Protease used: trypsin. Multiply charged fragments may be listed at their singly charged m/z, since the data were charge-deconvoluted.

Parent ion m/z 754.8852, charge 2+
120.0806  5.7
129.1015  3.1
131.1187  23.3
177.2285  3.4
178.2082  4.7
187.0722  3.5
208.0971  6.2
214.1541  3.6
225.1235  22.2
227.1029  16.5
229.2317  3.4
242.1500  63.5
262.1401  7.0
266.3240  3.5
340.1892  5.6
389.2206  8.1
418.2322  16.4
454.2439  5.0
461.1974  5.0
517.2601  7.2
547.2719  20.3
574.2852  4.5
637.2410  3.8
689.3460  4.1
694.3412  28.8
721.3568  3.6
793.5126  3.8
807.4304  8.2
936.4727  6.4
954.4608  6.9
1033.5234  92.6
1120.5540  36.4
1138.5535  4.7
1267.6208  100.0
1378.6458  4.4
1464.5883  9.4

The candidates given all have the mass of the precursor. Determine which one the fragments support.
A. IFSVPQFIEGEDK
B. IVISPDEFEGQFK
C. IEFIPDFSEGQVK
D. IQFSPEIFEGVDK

Best fit: D

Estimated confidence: almost certain, 99%
Peak annotations: 120.08 -> imm(F) | 129.10 -> y1-H2O | 187.07 -> EG internal | 214.15 -> a2 | 225.12 -> b2-NH3 | 227.10 -> PE internal | 242.15 -> b2 | 262.14 -> y2 | 340.19 -> PEI internal | 389.22 -> b3 | 418.23 -> y4 | 517.26 -> y9 2+ | 547.27 -> y5 | 689.35 -> y12-H2O 2+ | 694.34 -> y6 | 807.43 -> y7 | 936.47 -> y8 | 1033.52 -> y9 | 1120.55 -> y10 | 1267.62 -> y11 | 1378.65 -> y12-NH3